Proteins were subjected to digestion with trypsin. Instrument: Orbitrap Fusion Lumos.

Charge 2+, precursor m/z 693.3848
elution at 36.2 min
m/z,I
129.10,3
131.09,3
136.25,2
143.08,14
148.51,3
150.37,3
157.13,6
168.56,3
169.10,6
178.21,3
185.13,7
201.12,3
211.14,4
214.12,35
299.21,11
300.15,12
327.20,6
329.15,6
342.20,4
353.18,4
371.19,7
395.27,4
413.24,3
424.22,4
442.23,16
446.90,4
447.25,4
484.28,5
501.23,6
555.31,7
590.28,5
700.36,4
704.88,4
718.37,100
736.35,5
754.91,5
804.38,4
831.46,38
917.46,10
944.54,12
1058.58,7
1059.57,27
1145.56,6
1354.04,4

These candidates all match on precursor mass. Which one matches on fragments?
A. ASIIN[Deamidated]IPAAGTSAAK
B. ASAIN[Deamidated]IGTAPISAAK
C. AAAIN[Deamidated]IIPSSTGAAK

AAAIN[Deamidated]IIPSSTGAAK (C).

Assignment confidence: almost certain
Ion assignments:
m/z 447.25: y5
m/z 718.37: y8
m/z 831.46: y9
m/z 944.54: y10
m/z 1059.57: y11
m/z 143.08: b2
m/z 214.12: b3
m/z 327.20: b4
m/z 442.23: b5
m/z 555.31: b6
m/z 129.10: y1-H2O
m/z 201.12: y2-NH3
m/z 700.36: y8-H2O
m/z 424.22: b5-H2O
m/z 299.21: a4
m/z 157.13: int. AI-CO
m/z 185.13: int. AI
m/z 211.14: int. IP
m/z 300.15: int. AIN[Deamidated]
m/z 342.20: int. IN[Deamidated]I
m/z 371.19: int. AAIN[Deamidated]
m/z 413.24: int. AIN[Deamidated]I
m/z 501.23: int. PSSTGA